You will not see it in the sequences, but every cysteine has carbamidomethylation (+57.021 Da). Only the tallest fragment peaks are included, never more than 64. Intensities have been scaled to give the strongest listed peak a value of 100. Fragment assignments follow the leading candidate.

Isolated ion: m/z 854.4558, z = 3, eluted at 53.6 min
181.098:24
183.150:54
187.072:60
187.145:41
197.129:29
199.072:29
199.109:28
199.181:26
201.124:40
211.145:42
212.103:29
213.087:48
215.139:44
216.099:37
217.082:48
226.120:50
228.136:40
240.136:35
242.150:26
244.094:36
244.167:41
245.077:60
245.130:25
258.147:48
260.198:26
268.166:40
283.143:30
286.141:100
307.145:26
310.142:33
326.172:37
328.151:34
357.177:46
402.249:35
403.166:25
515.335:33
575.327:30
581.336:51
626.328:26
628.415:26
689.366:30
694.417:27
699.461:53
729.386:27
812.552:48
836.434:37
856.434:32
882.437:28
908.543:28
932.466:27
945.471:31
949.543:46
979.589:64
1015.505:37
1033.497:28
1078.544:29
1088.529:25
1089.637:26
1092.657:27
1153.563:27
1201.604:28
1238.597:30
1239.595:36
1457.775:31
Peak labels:
260.198  y(2)
581.336  y(5)
694.417  y(6)
908.543  y(8)
979.589  y(9)
1092.657  y(10)
244.094  b(2)
216.099  a(2)
Proposed peptide: NEDGQFHLIDGDKIATLISSFLK [90%]
Precursor mass error: +11.0 ppm; Matched intensity: 13%; Cleavages seen: 7 of 22; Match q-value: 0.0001; From protein: Phosphoacetylglucosamine mutase (PGM3, A0A286XR47); Organism: Cavia porcellus; Precursor neutral mass: 2560.346 Da

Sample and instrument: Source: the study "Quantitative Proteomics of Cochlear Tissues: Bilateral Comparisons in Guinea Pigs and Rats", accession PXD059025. Organisms in this study: Rattus norvegicus and Cavia porcellus. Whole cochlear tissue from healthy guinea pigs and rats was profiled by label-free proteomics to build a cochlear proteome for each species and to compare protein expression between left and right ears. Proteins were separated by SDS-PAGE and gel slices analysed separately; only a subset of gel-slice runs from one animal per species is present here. The sample: run type: fraction series; material: cochlea (whole tissue); health: healthy; extract: SDS-PAGE in-gel trypsin digest; fraction: gel slice 4. Digested with trypsin. The instrument in this experiment was Q Exactive; ions were fragmented by HCD.